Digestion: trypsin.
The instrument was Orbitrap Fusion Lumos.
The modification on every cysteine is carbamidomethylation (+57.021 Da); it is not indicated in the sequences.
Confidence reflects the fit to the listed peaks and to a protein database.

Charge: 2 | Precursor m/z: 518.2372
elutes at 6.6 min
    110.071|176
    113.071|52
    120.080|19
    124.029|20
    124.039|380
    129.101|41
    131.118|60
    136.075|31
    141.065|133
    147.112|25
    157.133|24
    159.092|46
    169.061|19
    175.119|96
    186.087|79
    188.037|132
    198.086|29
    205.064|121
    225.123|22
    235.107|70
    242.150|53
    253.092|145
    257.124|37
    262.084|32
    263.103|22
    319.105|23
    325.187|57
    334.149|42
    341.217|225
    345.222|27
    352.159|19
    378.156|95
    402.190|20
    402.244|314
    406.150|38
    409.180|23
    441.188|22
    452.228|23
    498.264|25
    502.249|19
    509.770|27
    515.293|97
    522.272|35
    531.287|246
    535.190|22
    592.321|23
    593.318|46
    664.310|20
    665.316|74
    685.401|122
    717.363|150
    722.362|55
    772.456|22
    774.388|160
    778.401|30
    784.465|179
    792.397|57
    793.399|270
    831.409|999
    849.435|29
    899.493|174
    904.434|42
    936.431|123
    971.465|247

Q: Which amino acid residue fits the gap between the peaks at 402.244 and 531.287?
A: The distance between the peaks is 129.043, which fits the residue mass of glutamate (E), 129.043.

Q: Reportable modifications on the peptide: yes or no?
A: Yes, namely oxidation on M2.

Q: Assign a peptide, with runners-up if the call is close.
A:
1) GM(+15.99)GGWEGGIR [very strong]

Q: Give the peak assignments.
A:
y8: 831.409
y4: 402.244
y5: 531.287
y7: 774.388
y6: 717.363
b2-CH4SO: 141.065
b2: 205.064
y1: 175.119
imm(W): 159.092
b3: 262.084
b3-CH4SO: 198.086
y3: 345.222
b4: 319.105
b5-CH4SO: 441.188

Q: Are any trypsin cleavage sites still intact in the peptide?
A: Zero missed sites.